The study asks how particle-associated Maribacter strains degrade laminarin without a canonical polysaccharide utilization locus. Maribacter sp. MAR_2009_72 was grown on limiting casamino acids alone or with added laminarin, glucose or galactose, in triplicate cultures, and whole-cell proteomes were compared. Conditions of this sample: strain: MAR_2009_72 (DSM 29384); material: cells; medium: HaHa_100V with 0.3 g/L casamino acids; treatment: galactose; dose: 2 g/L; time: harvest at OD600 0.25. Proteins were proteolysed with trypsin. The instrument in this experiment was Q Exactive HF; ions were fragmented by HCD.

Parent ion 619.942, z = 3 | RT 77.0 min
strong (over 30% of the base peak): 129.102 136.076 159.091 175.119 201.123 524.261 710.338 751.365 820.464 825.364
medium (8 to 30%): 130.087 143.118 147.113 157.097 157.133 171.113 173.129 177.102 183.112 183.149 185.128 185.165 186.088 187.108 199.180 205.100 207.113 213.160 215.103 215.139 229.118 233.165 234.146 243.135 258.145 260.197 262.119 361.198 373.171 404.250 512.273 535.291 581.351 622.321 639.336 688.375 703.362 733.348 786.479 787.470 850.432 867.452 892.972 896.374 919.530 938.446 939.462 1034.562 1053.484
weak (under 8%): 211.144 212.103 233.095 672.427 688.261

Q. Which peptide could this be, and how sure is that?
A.
  TMEDASAVDLDWYWR, 0.99

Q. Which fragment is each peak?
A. 175.119 [y1 +R], 361.198 [y2 +W], 524.261 [y3 +Y], 710.338 [y4 +W], 825.364 [y5 +D], 938.446 [y6 +L], 1053.484 [y7 +D], 233.095 [b2 +TM], 688.261 [b7-H2O], 205.100 [a2], 258.145 [internal SAV], 373.171 [internal SAVD], 136.076 [immonium Y], 159.091 [immonium W]

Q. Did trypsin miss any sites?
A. None were missed.

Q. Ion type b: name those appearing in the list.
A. b2.